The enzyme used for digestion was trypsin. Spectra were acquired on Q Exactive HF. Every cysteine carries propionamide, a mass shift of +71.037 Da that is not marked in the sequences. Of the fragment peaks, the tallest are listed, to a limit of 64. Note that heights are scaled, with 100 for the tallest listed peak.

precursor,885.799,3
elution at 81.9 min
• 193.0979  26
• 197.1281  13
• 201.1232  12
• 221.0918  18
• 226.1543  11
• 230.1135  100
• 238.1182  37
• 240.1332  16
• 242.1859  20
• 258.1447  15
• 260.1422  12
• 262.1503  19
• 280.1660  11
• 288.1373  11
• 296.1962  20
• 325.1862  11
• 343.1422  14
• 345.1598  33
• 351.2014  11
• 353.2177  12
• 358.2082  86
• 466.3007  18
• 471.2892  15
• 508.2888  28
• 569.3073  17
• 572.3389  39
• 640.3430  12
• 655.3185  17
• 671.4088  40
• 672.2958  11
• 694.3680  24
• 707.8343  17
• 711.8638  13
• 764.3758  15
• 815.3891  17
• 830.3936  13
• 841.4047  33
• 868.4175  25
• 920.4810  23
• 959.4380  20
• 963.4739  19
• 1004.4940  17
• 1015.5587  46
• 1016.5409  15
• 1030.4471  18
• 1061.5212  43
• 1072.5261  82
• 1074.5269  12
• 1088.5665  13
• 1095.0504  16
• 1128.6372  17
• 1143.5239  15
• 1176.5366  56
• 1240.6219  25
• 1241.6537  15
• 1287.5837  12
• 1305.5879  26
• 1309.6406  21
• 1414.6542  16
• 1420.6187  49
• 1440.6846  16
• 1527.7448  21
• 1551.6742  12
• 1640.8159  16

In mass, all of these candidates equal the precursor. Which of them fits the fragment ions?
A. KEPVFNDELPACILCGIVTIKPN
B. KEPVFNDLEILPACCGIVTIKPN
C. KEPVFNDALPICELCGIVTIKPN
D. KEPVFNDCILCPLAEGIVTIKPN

A
b and y ions with a match: 18 for A, 11 for B, 13 for C and 7 for D.

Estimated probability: 0.99
Fragment annotation:
230.1135	y2
358.2082	y3
471.2892	y4
572.3389	y5
671.4088	y6
1015.5587	y9
508.2888	y9++
1128.6372	y10
258.1447	b2
830.3936	b7
959.4380	b8
1072.5261	b9
1240.6219	b11
1414.6542	b12
707.8343	b12++
1527.7448	b13
764.3758	b13++
1640.8159	b14
240.1332	b2-H2O
197.1281	int(PV)
201.1232	int(VT)
226.1543	int(KP)
242.1859	int(IK)
260.1422	int(CI-CO)
288.1373	int(CI)
343.1422	int(PAC)
345.1598	int(LCG)
569.3073	int(PACIL)